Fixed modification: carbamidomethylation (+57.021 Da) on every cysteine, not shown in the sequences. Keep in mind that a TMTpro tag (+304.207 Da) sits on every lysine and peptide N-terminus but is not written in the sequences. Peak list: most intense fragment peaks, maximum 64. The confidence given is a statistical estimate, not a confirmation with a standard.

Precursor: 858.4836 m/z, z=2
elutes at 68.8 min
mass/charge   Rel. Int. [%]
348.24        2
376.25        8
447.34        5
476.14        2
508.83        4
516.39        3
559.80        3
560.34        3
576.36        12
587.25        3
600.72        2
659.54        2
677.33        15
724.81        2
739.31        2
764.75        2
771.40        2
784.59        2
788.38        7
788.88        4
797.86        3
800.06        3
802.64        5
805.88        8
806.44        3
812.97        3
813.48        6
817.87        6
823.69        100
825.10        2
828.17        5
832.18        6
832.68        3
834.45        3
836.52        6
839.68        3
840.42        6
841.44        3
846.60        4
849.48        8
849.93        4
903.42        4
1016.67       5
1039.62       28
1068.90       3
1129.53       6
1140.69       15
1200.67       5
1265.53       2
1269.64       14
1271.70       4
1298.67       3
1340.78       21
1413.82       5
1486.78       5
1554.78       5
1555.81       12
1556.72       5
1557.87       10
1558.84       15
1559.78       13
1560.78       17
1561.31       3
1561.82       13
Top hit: AAETPELLAAAQAR, high, 99%
Modifications: only the fixed ones; Molecular formula: C68[13C]7H127N19[15N]2O24; Error: -0.7 ppm; Explained intensity: 33%; Cleavages seen: 9 of 13; Protein: Signal transduction response regulator / Tetratricopeptide repeat-containing protein (KY5_3854c, A0A291QB55); Location: 644-657; Neutral mass: 1714.953 Da; Residues the ladder does not order: P5-E6, A11-R14
Ions assigned:
mz,ion
348.24,a1
376.25,b1
447.34,b2
516.39,y5
576.36,b3
587.25,y6
677.33,b4
813.48,y8
849.48,prec-H2O²⁺
903.42,b6
1016.67,b7
1039.62,y10
1129.53,b8
1140.69,y11
1200.67,b9
1269.64,y12
1271.70,b10
1340.78,y13

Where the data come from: The origin of the sample is Streptomyces formicae. Experimental condition: material: whole-cell biomass; medium: SFM agar; time: 5 days growth. Cleaved with trypsin. Mass spectrometer: Orbitrap Eclipse. Fragmentation method: CID. Fragment m/z values are accurate only to about 0.5.